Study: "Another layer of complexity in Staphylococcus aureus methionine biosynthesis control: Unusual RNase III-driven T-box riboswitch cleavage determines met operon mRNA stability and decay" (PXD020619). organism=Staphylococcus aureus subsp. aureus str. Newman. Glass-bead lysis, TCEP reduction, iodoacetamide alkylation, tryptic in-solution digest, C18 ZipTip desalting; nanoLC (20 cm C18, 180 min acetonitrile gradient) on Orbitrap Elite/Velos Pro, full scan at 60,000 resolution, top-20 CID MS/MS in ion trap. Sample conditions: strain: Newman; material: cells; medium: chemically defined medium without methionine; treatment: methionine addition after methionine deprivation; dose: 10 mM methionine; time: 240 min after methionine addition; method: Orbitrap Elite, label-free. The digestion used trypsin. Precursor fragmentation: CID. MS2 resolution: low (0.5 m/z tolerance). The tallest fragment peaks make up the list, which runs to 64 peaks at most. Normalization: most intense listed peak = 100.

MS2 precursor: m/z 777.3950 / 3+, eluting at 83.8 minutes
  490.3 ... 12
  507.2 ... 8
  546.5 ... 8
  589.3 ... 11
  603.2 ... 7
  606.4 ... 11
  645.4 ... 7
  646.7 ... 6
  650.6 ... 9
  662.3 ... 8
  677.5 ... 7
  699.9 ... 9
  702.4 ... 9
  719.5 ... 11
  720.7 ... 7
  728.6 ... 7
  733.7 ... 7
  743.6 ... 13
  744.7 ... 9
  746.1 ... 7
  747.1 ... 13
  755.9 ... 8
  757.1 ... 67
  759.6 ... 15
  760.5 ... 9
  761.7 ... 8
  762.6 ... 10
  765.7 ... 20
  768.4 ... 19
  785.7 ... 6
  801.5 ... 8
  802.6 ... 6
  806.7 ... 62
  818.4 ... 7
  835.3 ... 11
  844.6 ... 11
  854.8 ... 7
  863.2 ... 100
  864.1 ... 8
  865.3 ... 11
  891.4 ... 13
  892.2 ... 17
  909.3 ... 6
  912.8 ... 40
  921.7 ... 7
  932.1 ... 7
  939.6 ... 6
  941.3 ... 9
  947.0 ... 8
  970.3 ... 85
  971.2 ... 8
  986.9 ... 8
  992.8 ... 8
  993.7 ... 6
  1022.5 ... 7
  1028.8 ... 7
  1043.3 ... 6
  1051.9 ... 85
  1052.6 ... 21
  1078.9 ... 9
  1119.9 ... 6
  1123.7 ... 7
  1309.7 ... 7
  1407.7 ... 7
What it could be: {"[+57.0215]-GNYDVLVNVHGGGFTGQAQAIR": "very low"}
Neutral mass: 2329.163 Da
Peak annotations: y7 = 743.6, y8 = 844.6, y13²⁺ = 650.6, y14²⁺ = 699.9, y15²⁺ = 757.1, y16²⁺ = 806.7, y17²⁺ = 863.2, y18²⁺ = 912.8, y19²⁺ = 970.3, y20²⁺ = 1051.9, b4 = 507.2, b5 = 606.4, b6 = 719.5, b7 = 818.4, b19²⁺ = 986.9, b21²⁺ = 1078.9, b4-NH3 = 490.3, b5-NH3 = 589.3, b6-NH3 = 702.4, b7-NH3 = 801.5